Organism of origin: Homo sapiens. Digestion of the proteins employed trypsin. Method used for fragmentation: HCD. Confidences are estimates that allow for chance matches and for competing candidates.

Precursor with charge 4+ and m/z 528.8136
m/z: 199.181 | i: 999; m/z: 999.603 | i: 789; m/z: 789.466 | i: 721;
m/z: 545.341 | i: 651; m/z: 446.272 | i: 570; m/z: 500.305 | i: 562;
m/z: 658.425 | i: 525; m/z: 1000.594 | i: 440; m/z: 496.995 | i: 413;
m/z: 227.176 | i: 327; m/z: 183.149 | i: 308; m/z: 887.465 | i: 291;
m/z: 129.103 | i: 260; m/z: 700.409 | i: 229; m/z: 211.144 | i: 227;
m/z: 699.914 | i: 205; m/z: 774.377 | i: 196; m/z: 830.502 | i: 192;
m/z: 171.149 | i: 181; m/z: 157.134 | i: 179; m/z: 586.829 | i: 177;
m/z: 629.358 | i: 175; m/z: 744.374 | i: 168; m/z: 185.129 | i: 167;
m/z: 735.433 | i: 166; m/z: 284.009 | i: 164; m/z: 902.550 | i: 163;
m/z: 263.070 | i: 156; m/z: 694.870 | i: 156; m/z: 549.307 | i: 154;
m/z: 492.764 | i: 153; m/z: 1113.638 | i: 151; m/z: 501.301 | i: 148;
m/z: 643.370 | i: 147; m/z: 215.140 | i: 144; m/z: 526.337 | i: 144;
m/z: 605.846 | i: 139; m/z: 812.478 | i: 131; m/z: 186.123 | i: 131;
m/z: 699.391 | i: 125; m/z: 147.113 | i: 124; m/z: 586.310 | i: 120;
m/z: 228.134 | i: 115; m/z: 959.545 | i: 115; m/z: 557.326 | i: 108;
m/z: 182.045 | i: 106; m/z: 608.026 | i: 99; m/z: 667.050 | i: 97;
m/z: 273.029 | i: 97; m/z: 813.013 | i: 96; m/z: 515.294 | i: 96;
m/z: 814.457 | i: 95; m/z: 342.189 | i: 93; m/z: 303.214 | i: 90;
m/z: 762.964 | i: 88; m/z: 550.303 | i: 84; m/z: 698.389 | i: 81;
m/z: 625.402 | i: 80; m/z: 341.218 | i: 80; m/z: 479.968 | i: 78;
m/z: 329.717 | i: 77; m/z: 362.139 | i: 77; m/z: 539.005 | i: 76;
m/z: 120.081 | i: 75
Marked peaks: 147.113 (y1 +K), 446.272 (y4 +GNK), 545.341 (y5 +V), 658.425 (y6 +L), 329.717 (y6++), 789.466 (y7 +M), 902.550 (y8 +I), 999.603 (y9 +P), 500.305 (y9++), 762.964 (y14++), 629.358 (y17+++ +DM[Oxidation]V), 667.050 (y18+++ +L), 227.176 (b2 +LL), 1113.638 (b10), 557.326 (b10++), 605.846 (b11++ +P), 129.103 (y1-H2O), 199.181 (a2), 183.149 (int IP-CO), 186.123 (int GK), 211.144 (int IP), 228.134 (int VQ), 263.070 (int DM[Oxidation]), 341.218 (int VQI), 362.139 (int DM[Oxidation]V)
Proposed sequence: LLDM[Oxidation]VGKVQIPIMLVGNKK
Chance of being right: 0.99
Other contenders: n/a
Source protein: GTP-binding protein Rheb (RHEB, Q15382)
Protein's organism: Homo sapiens
Order not fixed by the main ion series: D3-V5, G6-I10, G16-K18